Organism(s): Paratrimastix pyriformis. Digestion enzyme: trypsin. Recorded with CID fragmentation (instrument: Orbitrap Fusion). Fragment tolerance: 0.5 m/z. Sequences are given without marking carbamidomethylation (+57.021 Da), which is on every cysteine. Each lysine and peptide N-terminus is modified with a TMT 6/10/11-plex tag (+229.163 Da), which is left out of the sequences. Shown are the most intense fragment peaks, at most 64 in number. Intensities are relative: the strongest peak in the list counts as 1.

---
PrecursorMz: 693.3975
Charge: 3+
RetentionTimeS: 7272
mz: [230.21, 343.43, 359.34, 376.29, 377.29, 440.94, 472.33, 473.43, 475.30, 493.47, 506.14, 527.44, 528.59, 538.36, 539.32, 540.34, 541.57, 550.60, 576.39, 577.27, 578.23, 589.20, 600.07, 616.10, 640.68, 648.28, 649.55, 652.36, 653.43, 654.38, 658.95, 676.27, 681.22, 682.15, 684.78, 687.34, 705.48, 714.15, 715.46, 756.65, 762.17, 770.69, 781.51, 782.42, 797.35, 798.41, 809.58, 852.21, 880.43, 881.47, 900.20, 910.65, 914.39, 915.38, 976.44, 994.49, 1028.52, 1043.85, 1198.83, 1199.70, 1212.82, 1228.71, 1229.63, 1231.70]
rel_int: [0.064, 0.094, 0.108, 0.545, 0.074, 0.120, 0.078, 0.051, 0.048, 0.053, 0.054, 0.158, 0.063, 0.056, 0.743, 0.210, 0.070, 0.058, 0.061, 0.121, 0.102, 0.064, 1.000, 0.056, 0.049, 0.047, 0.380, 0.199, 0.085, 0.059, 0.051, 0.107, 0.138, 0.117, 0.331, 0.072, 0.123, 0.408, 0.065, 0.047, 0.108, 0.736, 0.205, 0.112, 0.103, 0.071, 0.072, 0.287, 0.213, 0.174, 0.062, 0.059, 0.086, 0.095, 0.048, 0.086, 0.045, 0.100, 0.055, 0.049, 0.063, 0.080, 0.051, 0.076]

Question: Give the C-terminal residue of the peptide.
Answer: That is lysine (K).

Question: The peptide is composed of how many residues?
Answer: 14 residues long.

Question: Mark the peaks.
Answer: {"b1": 343.43, "y1-NH3": 359.34, "y1": 376.29, "y1 isotope": 377.29, "y5^2": 440.94, "b7^2": 493.47, "b3": 527.44, "b3 isotope": 528.59, "y7-H2O^2": 538.36, "y2": 539.32, "y2 isotope": 540.34, "b9^2": 600.07, "b10^2": 649.55, "y3": 652.36, "y3 isotope": 653.43, "b11^2": 714.15, "b12^2": 770.69, "y4": 781.51, "y4 isotope": 782.42, "b13^2": 852.21, "y5 or b6-H2O": 880.43, "b9": 1198.83, "b9 isotope": 1199.70}

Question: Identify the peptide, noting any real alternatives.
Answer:
* IAICPNSNVVEIYK | 0.99